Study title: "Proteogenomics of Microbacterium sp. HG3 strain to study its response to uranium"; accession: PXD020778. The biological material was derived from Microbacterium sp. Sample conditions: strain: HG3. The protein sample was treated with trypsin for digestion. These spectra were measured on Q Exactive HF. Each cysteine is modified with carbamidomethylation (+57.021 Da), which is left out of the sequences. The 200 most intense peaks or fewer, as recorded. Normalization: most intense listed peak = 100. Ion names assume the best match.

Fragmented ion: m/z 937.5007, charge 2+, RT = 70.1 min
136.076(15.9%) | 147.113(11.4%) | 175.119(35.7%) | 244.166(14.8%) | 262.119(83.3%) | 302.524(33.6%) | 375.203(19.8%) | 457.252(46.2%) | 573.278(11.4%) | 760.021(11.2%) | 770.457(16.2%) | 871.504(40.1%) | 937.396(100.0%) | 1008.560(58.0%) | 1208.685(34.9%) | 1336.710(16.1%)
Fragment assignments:
175.119: y1 +R
457.252: y5
770.457: y8 +TVI
871.504: y9 +T
1008.560: y10 +H
1208.685: y12 +SL
262.119: b2 +FN
375.203: b3 +L
136.076: imm. Y
What it could be: {"FNLYQSLHTTVIGPAGR": 0.99}
Chemical formula: C85H132N24O24 | Calculated mass: 1872.9846 Da | Precursor mass error: +1.2 ppm | Intensity explained: 64% | Backbone bonds with an ion: 8 of 16 | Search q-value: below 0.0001 | Precursor neutral mass: 1872.987 Da | Order not fixed by the main ion series: F1-N2, Y4-Q5, S6-L7, T10-I12, G13-G16